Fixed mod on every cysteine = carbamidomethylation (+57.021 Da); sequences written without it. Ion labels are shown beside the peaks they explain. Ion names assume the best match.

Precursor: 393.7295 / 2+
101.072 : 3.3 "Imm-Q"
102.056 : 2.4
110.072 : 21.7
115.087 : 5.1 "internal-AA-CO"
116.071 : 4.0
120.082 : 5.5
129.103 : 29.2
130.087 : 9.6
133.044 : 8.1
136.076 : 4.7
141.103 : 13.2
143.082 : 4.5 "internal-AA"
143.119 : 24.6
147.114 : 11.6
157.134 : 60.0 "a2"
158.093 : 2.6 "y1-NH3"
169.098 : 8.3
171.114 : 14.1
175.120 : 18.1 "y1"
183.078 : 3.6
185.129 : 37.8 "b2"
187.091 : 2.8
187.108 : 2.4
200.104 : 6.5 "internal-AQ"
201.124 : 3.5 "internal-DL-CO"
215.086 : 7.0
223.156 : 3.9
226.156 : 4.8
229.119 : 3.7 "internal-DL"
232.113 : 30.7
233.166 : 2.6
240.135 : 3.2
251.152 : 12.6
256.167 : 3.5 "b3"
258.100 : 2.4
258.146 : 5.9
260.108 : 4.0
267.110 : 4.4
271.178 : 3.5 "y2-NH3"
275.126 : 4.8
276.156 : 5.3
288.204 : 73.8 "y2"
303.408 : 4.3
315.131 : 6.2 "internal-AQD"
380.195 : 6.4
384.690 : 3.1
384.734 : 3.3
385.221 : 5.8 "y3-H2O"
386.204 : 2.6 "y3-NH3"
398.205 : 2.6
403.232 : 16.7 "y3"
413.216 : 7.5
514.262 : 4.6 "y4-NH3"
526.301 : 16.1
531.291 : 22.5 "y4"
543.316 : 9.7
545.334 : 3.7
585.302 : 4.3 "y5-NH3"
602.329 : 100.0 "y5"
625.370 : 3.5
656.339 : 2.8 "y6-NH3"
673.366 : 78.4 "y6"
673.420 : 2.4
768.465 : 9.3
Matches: {"LAAQDLR": 0.99}
Modified residues: none
Chemical formula: C33H59N11O11
Theoretical neutral mass: 785.4396 Da
Precursor mass error: +6.2 ppm
Intensity explained: 59%
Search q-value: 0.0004
Organism: Drosophila melanogaster
Observed mass: 785.444 Da

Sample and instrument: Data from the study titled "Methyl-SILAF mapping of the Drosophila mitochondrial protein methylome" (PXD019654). The sample was taken from Drosophila melanogaster. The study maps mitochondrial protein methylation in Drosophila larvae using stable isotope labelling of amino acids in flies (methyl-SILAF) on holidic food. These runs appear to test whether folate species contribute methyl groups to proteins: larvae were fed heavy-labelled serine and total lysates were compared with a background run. The proteins were cleaved with trypsin. Fragmented by HCD.